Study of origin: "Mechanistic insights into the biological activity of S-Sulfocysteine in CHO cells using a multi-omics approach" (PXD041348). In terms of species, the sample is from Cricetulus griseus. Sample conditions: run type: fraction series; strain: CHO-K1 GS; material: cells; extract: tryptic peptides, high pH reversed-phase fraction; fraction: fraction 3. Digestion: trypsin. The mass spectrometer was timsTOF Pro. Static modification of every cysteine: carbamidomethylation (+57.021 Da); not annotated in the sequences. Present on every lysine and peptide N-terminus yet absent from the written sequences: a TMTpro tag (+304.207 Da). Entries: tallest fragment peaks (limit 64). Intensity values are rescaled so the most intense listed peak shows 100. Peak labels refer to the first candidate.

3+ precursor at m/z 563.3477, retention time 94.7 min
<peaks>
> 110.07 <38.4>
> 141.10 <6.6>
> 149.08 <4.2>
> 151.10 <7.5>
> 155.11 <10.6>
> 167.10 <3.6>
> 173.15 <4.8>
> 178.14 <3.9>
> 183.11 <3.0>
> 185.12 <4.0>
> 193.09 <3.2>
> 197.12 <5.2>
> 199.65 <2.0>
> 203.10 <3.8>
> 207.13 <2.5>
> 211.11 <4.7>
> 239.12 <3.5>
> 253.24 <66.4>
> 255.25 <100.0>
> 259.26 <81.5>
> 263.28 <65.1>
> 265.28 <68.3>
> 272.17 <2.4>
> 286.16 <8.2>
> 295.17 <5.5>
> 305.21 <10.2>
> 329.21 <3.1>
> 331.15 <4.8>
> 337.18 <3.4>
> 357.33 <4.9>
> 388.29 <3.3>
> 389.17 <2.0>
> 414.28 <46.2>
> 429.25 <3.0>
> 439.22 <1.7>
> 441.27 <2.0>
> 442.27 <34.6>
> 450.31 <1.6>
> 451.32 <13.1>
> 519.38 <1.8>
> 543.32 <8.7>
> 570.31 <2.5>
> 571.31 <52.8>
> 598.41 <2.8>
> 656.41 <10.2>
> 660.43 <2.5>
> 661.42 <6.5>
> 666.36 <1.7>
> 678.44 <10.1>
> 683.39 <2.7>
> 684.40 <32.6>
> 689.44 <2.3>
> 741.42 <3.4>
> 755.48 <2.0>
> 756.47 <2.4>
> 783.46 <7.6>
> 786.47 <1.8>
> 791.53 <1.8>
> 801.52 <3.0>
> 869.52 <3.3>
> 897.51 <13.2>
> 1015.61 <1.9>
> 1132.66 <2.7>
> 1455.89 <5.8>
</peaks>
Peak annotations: 110.07 -> immonium H, 286.16 -> b2^2+, 305.21 -> intact tag, 414.28 -> a1, 442.27 -> b1, 451.32 -> y1, 543.32 -> a2, 571.31 -> b2, 656.41 -> a3, 661.42 -> y3-NH3, 678.44 -> y3, 684.40 -> b3, 783.46 -> b4, 791.53 -> y4, 869.52 -> a5, 897.51 -> b5
Match: HEIVNINLK, 99%
Formula: C64[13C]14H132N16[15N]4O20
Monoisotopic mass: 1687.0278 Da
Precursor error: -3.9 ppm
Explained intensity: 36%
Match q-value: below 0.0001